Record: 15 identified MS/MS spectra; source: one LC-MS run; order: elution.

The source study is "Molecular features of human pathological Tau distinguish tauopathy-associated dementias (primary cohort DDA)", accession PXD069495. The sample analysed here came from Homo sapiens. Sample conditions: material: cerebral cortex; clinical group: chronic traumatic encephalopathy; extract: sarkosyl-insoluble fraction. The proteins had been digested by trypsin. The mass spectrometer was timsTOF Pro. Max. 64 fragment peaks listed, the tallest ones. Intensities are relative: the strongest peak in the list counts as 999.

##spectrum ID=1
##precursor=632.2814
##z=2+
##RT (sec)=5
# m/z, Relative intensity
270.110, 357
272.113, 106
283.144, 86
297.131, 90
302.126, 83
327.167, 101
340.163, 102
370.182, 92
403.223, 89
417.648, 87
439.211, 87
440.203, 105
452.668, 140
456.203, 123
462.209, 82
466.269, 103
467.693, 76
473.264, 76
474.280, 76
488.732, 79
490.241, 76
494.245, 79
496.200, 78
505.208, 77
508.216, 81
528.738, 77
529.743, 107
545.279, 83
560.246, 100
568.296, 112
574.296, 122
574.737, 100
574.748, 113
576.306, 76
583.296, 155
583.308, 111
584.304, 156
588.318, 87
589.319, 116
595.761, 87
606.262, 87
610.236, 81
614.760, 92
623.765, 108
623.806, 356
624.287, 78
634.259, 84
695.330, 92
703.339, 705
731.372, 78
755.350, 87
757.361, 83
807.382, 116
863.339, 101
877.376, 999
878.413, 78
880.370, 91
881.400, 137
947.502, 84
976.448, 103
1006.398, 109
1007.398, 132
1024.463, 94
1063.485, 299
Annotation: 403.22 (y4) | 588.32 (y6 +GQ) | 703.34 (y7 +D) | 877.38 (y8 +C[Propionamide]) | 976.45 (y9 +V) | 488.73 (y9^2) | 1063.49 (y10 +S) | 270.11 (b3-18) | 623.77 (precursor-17^2)
Suggested sequence: AESVC[Propionamide]DGQAGQK (99%)
Theoretical neutral mass: 1262.5561 Da; Bonds covered: 6 of 11; Stretches of unproven order: A1-E2, G7-Q8, A9-K12

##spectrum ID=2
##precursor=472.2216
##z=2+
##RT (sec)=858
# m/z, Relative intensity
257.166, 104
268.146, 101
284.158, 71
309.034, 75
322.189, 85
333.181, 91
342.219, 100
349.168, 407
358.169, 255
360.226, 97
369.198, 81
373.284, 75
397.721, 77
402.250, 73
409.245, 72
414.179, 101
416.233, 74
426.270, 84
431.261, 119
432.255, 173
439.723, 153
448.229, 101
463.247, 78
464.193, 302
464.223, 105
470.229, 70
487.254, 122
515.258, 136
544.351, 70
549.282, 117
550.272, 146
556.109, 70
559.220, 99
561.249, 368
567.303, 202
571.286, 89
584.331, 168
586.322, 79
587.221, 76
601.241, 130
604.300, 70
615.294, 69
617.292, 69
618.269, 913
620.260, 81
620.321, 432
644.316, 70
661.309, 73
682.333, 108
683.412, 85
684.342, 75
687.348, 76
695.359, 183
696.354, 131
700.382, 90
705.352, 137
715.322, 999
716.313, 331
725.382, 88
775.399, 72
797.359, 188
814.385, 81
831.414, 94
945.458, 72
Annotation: 349.17 (y2 +C[Propionamide]R) | 464.19 (y3 +D) | 561.25 (y4 +P) | 618.27 (y5 +G) | 715.32 (y6 +P) | 358.17 (y6^2) | 814.39 (y7 +V) | 601.24 (y5-17) | 797.36 (y7-17)
Suggested sequence: EVPGPDC[Propionamide]R (99%)
Theoretical neutral mass: 942.4229 Da; Bonds covered: 6 of 7; Stretches of unproven order: C7-R8
Looks chimeric with: QRPGQQVATC[Propionamide]VR/3 at m/z 471.92, with 549.28 (y4) | 567.30 (b5) | 620.32 (y5) | 695.36 (b6)

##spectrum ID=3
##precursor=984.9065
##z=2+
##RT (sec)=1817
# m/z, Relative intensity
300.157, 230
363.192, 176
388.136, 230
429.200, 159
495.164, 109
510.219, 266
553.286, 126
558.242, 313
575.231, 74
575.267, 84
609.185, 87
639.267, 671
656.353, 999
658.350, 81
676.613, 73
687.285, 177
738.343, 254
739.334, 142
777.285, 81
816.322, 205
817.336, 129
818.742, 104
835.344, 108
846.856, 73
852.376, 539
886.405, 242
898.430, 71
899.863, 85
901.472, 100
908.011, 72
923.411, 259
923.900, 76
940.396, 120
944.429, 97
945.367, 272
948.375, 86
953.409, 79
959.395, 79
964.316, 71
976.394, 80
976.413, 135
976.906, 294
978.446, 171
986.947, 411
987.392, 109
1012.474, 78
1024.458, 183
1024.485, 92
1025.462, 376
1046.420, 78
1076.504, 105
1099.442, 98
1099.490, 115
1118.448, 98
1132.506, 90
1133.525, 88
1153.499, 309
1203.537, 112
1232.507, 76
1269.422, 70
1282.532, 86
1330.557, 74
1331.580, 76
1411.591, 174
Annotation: 363.19 (y3 +SEK) | 510.22 (y4 +M[Oxidation]) | 639.27 (y5 +E) | 738.34 (y6 +V) | 852.38 (y7 +N) | 923.41 (y8 +A) | 1024.46 (y9 +T) | 1153.50 (y10 +E) | 1282.53 (y11 +E) | 1411.59 (y12 +E) | 835.34 (y14^2 +EE) | 899.86 (y15^2 +E) | 300.16 (b3 +AVE) | 429.20 (b4 +E) | 558.24 (b5 +E) | 687.29 (b6 +E) | 816.32 (b7 +E) | 945.37 (b8 +E) | 1046.42 (b9 +T) | 1330.56 (b12 +ANV) | 575.27 (y5-64) | 940.40 (y16-18^2) | 1099.44 (b10-18) | 976.39 (precursor-17^2) | 388.14 (int(EEE))
Suggested sequence: AVEEEEEETANVEM[Oxidation]SEK (90%)
Theoretical neutral mass: 1967.8154 Da; Bonds covered: 13 of 16; Stretches of unproven order: A1-V2, S15-K17

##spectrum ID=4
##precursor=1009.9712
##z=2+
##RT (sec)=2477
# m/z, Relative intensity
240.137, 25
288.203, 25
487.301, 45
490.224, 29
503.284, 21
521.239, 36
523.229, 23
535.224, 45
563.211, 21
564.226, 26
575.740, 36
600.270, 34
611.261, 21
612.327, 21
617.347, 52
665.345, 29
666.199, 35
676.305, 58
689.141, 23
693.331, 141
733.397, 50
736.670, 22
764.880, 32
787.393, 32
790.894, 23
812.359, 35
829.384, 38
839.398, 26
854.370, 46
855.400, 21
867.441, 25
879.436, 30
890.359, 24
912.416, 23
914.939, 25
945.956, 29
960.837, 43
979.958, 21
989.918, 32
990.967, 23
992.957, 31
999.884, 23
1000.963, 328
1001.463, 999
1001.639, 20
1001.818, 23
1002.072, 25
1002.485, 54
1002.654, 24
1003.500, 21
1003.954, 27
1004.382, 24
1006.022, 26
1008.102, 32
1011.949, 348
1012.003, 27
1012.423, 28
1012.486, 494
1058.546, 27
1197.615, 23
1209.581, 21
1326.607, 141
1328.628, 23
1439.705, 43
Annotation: 288.20 (y2 +LR) | 487.30 (y4 +QA) | 1326.61 (y12) | 1439.71 (y13 +I) | 945.96 (y17^2) | 693.33 (b6) | 563.21 (b5-17) | 676.31 (b6-17) | 1000.96 (precursor-18^2) | 1001.46 (precursor-17^2)
Suggested sequence: QGQEHIGSSC[Propionamide]SFAEQALR (90%)
Theoretical neutral mass: 2017.9276 Da; Bonds covered: 5 of 17; Stretches of unproven order: G2-H5, G7-E14, Q15-A16, L17-R18

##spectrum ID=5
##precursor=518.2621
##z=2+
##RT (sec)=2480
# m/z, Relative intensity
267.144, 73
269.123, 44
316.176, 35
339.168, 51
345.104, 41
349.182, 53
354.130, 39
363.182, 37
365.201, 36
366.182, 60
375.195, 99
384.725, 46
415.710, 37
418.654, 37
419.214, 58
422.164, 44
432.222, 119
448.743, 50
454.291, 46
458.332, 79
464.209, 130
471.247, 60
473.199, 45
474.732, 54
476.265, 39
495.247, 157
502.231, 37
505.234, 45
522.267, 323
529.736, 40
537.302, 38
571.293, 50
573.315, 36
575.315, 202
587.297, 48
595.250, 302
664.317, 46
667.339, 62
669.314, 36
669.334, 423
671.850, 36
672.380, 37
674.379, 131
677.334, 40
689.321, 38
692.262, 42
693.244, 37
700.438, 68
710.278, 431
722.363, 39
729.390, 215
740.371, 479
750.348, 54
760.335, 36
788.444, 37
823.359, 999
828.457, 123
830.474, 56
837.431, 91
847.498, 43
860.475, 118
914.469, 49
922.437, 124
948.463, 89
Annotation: 349.18 (y3 +SSR) | 464.21 (y4 +D) | 595.25 (y5 +M) | 710.28 (y6 +D) | 823.36 (y7 +L) | 922.44 (y8 +V) | 692.26 (y6-18) | 693.24 (y6-17)
Suggested sequence: LVLDMDSSR (99%)
Theoretical neutral mass: 1034.5066 Da; Bonds covered: 6 of 8; Stretches of unproven order: S7-R9

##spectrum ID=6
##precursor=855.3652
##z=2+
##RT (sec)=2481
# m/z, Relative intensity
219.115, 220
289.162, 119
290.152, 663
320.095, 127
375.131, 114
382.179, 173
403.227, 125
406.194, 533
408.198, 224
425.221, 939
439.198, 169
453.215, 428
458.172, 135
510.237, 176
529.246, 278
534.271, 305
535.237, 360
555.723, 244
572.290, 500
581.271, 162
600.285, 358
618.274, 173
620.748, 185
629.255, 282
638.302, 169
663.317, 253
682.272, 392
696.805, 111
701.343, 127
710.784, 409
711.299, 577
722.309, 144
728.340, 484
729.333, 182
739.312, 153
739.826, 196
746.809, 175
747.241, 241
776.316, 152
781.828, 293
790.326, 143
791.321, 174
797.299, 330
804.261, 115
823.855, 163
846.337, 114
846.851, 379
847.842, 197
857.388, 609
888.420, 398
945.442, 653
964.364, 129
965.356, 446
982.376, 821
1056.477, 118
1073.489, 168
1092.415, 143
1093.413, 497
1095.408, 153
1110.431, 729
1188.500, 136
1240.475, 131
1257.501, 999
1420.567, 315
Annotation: 403.23 (y3 +IDR) | 534.27 (y4 +M) | 663.32 (y5 +E) | 888.42 (y7 +PQ) | 945.44 (y8 +G) | 1073.49 (y9 +Q) | 696.81 (y12^2 +GM[Oxidation]D) | 375.13 (b4) | 1420.57 (b13) | 1056.48 (y9-17) | 781.83 (y14-18^2) | 458.17 (b5-64) | 747.24 (b7-18) | 804.26 (b8-18) | 846.34 (precursor-18^2) | 846.85 (precursor-17^2)
Suggested sequence: EGMGM[Oxidation]DQGPQEMIDR (90%)
Theoretical neutral mass: 1708.6855 Da; Bonds covered: 9 of 14; Stretches of unproven order: E1-M3, M5-D6, P9-Q10, D14-R15

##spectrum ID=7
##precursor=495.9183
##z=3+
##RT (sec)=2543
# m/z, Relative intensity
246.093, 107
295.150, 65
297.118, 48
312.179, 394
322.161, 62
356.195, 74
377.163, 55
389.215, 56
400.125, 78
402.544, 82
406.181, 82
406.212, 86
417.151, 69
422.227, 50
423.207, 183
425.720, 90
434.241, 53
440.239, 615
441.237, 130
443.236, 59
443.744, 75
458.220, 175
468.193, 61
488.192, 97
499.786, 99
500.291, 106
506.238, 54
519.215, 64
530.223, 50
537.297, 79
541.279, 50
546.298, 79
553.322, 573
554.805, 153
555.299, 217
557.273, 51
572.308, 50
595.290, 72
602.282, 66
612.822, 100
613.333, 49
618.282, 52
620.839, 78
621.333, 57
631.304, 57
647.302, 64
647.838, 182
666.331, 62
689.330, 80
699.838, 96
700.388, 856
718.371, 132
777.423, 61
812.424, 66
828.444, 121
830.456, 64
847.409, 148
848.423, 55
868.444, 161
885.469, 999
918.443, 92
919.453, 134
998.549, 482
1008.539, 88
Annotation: 312.18 (y2 +HR) | 440.24 (y3 +Q) | 553.32 (y4 +L) | 700.39 (y5 +F) | 828.44 (y6 +Q) | 885.47 (y7 +G) | 443.24 (y7^2) | 998.55 (y8 +L) | 499.79 (y8^2) | 620.84 (y10^2 +NQ) | 246.09 (b2 +AC[Propionamide]) | 488.19 (b4 +NQ) | 295.15 (y2-17) | 422.23 (y3-18) | 423.21 (y3-17) | 406.21 (y6-17^2) | 868.44 (y7-17) | 555.30 (y9-17^2) | 647.30 (b11-18^2) | 356.20 (int(NQL)) | 500.29 (y8^2+i)
Suggested sequence: AC[Propionamide]NQLGQFLQHR (99%)
Theoretical neutral mass: 1484.7307 Da; Bonds covered: 8 of 11; Stretches of unproven order: A1-C2, N3-Q4, H11-R12

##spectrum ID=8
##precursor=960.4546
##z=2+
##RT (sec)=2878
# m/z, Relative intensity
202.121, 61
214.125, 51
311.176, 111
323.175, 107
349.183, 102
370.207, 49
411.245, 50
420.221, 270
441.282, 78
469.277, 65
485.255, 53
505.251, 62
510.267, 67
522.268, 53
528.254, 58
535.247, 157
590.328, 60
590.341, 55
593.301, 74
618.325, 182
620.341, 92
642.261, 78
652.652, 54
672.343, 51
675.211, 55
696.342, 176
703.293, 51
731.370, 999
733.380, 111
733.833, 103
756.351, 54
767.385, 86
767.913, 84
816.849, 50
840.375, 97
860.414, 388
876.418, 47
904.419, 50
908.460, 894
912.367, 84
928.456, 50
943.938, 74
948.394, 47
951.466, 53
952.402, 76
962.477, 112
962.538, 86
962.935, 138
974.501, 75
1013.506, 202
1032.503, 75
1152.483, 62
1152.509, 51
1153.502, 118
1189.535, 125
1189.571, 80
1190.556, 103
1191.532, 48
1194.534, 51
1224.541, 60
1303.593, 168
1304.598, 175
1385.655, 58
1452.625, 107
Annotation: 349.18 (y3 +SSR) | 420.22 (y4 +A) | 535.25 (y5 +D) | 731.37 (y7 +PV) | 860.41 (y8 +E) | 1189.57 (y11 +DTL) | 370.21 (b4) | 469.28 (b5 +V) | 1189.54 (b11) | 1385.66 (b13 +PV) | 441.28 (a5) | 928.46 (precursor-64^2)
Suggested sequence: LQGAVDM[Oxidation]DTLEPVDASSR (90%)
Theoretical neutral mass: 1918.8942 Da; Bonds covered: 8 of 17; Stretches of unproven order: L1-A4, D6-M7, D8-L10, P12-V13, S16-R18

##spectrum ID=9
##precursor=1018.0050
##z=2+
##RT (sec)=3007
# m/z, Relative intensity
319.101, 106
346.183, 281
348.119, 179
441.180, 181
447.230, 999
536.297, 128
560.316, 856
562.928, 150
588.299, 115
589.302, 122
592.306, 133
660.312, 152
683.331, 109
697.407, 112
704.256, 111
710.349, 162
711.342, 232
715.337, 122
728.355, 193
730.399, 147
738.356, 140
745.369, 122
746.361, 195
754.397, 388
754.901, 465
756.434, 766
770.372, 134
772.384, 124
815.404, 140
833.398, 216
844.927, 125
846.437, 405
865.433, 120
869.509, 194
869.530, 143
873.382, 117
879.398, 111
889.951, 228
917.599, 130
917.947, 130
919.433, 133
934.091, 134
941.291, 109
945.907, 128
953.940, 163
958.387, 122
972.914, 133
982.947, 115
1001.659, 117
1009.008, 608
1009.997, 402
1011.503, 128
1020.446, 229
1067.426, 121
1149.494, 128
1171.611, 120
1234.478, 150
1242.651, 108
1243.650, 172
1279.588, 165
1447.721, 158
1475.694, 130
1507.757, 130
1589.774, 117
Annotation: 346.18 (y3 +GNR) | 447.23 (y4 +T) | 560.32 (y5 +I) | 756.43 (y7 +PV) | 869.53 (y8 +L) | 1447.72 (y14) | 917.95 (y18^2) | 588.30 (b6) | 746.36 (b8 +SA) | 833.40 (b9 +S) | 1279.59 (b13) | 1475.69 (b15 +PV) | 844.93 (y17-18^2) | 728.36 (b8-18) | 1009.01 (precursor-18^2)
Suggested sequence: VTQATSSASADM[Oxidation]LPVITGNR (90%)
Theoretical neutral mass: 2034.0052 Da; Bonds covered: 9 of 19; Stretches of unproven order: V1-T2, Q3-S6, S7-A8, A10-M12, P14-V15, G18-R20

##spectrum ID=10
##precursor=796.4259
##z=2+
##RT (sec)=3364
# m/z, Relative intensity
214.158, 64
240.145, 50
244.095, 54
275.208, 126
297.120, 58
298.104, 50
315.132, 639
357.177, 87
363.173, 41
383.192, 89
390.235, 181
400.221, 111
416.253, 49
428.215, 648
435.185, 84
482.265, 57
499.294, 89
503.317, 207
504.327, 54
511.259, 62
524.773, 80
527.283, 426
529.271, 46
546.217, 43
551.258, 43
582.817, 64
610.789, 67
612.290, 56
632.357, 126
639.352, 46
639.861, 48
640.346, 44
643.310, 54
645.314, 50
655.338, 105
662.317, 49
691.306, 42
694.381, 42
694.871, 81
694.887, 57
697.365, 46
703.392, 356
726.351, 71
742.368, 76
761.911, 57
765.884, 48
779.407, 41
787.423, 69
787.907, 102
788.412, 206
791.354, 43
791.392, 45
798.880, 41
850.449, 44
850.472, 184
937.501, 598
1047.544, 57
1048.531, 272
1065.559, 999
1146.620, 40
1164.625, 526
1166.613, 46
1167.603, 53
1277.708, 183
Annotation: 275.21 (y2 +KK) | 390.24 (y3 +D) | 503.32 (y4 +L) | 632.36 (y5 +E) | 703.39 (y6 +A) | 850.47 (y7 +F) | 937.50 (y8 +S) | 1065.56 (y9 +Q) | 1164.63 (y10 +V) | 582.82 (y10^2) | 1277.71 (y11 +L) | 639.35 (y11^2) | 315.13 (b3 +ADQ) | 428.22 (b4 +L) | 527.28 (b5 +V) | 655.34 (b6 +Q) | 742.37 (b7 +S) | 1047.54 (y9-18) | 1048.53 (y9-17) | 524.77 (y9-17^2) | 1146.62 (y10-18) | 694.38 (y12-18^2) | 694.87 (y12-17^2) | 297.12 (b3-18) | 298.10 (b3-17) | 400.22 (a4) | 787.42 (precursor-18^2) | 787.91 (precursor-17^2) | 244.10 (int(DQ)) | 357.18 (int(DQL)) | 435.19 (int(SFAE)) | 694.89 (y12-18^2+i)
Suggested sequence: ADQLVQSFAELDKK (99%)
Theoretical neutral mass: 1590.8253 Da; Bonds covered: 10 of 13; Stretches of unproven order: A1-Q3

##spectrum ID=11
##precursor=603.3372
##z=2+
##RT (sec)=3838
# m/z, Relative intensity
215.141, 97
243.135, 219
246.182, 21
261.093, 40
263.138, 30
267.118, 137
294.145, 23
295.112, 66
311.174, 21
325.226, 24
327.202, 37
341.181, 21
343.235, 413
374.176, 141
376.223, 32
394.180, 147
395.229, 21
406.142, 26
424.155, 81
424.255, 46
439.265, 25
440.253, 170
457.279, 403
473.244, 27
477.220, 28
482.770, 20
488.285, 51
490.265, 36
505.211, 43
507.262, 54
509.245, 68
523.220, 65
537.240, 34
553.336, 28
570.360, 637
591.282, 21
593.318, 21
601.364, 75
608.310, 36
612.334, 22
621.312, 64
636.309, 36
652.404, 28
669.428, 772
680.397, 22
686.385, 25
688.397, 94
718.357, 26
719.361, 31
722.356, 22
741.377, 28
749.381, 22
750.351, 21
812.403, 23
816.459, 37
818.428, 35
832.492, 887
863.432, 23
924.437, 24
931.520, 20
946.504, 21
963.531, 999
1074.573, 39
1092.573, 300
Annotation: 246.18 (y2 +VK) | 343.24 (y3 +P) | 457.28 (y4 +N) | 570.36 (y5 +L) | 669.43 (y6 +V) | 832.49 (y7 +Y) | 963.53 (y8 +M) | 1092.57 (y9 +E) | 243.14 (b2 +LE) | 374.18 (b3 +M) | 537.24 (b4 +Y) | 636.31 (b5 +V) | 749.38 (b6 +L) | 863.43 (b7 +N) | 325.23 (y3-18) | 439.27 (y4-18) | 440.25 (y4-17) | 553.34 (y5-17) | 652.40 (y6-17) | 946.50 (y8-17) | 1074.57 (y9-18) | 215.14 (a2) | 509.25 (a4) | 608.31 (a5) | 261.09 (int(EM)) | 263.14 (int(YV)) | 267.12 (int(MY-28)) | 295.11 (int(MY)) | 311.17 (int(NPV)) | 327.20 (int(VLN)) | 376.22 (int(YVL)) | 394.18 (int(MYV)) | 406.14 (int(EMY-18)) | 424.16 (int(EMY)) | 424.26 (int(VLNP)) | 490.27 (int(YVLN)) | 507.26 (int(MYVL)) | 523.22 (int(EMYV))
Suggested sequence: LEMYVLNPVK (99%)
Theoretical neutral mass: 1204.6526 Da; Bonds covered: 8 of 9; Stretches of unproven order: V9-K10

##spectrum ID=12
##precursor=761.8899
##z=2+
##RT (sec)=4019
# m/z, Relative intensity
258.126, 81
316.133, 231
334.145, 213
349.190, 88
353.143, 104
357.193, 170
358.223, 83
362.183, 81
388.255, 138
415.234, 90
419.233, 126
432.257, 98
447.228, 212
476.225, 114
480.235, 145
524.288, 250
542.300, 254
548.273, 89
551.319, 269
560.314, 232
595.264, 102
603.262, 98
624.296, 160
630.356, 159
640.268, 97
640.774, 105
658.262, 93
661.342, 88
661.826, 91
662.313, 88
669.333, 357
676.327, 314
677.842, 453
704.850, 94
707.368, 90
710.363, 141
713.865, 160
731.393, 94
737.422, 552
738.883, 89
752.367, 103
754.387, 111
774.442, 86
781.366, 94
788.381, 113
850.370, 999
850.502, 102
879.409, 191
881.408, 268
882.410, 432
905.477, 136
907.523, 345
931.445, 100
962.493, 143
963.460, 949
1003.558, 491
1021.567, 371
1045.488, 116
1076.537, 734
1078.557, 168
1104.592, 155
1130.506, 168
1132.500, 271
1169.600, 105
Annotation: 432.26 (y4) | 676.33 (y6 +ED) | 850.37 (y7 +C[Propionamide]) | 963.46 (y8 +L) | 1076.54 (y9 +L) | 334.15 (b3 +TTM) | 447.23 (b4 +I) | 560.31 (b5 +L) | 415.23 (y4-17) | 316.13 (b3-18) | 542.30 (b5-18) | 419.23 (a4)
Suggested sequence: TTMILLC[Propionamide]EDGSLR (99%)
Theoretical neutral mass: 1521.7531 Da; Bonds covered: 6 of 12; Stretches of unproven order: T1-M3, E8-D9, G10-R13

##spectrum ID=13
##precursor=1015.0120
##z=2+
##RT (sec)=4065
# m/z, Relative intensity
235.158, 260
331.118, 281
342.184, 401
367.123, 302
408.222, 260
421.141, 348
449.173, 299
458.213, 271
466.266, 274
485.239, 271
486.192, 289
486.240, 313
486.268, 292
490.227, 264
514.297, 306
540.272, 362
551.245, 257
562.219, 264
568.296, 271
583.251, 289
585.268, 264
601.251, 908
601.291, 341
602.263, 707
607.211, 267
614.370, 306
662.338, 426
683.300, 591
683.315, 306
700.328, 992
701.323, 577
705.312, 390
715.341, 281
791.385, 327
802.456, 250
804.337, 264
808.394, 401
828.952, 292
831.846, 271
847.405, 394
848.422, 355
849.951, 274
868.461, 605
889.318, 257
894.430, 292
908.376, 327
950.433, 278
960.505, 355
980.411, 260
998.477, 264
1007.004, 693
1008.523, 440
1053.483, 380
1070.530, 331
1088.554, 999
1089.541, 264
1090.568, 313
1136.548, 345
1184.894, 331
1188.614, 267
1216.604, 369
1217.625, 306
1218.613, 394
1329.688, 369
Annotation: 662.34 (y6) | 847.41 (y8 +NA) | 960.51 (y9 +L) | 1088.55 (y11 +GA) | 1216.60 (y12 +Q) | 1329.69 (y13 +I) | 849.95 (y17^2) | 331.12 (b3 +NSE) | 601.25 (b6 +AQA) | 700.33 (b7 +V) | 998.48 (b10 +IQG) | 1070.53 (y11-18) | 583.25 (b6-18) | 683.30 (b7-17)
Suggested sequence: NSEAQAVIQGALNASETTPK (90%)
Theoretical neutral mass: 2028.0124 Da; Bonds covered: 9 of 19; Stretches of unproven order: N1-E3, A4-A6, N13-A14, S15-K20

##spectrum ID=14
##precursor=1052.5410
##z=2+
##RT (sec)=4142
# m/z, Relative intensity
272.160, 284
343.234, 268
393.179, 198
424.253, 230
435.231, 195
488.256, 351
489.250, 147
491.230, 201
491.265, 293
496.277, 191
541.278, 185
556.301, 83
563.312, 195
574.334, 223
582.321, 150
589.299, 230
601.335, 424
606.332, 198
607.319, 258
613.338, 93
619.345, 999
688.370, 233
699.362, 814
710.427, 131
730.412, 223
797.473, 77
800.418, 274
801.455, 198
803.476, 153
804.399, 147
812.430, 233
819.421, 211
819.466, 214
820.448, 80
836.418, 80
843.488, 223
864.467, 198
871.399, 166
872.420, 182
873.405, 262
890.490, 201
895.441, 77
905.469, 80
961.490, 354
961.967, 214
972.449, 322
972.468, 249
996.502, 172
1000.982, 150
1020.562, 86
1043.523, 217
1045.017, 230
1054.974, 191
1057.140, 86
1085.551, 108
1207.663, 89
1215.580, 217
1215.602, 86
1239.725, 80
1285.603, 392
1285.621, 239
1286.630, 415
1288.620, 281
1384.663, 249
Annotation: 699.36 (y5) | 871.40 (y7 +GD) | 972.45 (y8 +T) | 1085.55 (y9 +L) | 1285.62 (y11 +AE) | 1384.66 (y12 +V) | 619.35 (b6) | 819.47 (b8 +TV) | 890.49 (b9 +A) | 819.42 (y15-18^2) | 488.26 (b5-18) | 601.34 (b6-18) | 801.46 (b8-18) | 1043.52 (precursor-18^2) | 272.16 (int(GIT)) | 393.18 (int(ATYG))
Suggested sequence: LATYGITVAELTGDHQLC[Propionamide]K (90%)
Theoretical neutral mass: 2103.0670 Da; Bonds covered: 8 of 18; Stretches of unproven order: L1-I6, G13-D14, H15-K19

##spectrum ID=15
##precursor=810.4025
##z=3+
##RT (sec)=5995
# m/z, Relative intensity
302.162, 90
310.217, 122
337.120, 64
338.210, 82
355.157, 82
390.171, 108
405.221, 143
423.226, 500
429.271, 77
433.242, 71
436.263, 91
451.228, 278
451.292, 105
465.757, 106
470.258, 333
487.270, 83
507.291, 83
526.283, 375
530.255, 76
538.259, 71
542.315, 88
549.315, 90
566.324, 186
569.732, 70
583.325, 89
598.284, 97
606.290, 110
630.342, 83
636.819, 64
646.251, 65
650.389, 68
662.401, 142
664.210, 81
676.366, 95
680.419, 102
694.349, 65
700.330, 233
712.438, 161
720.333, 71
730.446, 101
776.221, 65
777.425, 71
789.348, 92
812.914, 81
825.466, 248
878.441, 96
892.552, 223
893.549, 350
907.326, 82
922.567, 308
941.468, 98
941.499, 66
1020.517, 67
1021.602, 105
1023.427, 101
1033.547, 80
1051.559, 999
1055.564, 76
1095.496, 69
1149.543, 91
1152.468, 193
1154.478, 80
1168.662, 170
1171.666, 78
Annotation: 549.32 (y4) | 662.40 (y5 +L) | 825.47 (y6 +Y) | 1051.56 (y8 +PE) | 526.28 (y8^2) | 606.29 (b5) | 720.33 (b6 +N) | 1023.43 (b8 +C[Propionamide]E) | 1152.47 (b9 +E) | 1033.55 (y8-18)
Suggested sequence: VFIMDNC[Propionamide]EELIPEYLNFIR (90%)
Theoretical neutral mass: 2428.1807 Da; Bonds covered: 8 of 18; Stretches of unproven order: V1-D5, C7-E8, P12-E13, N16-R19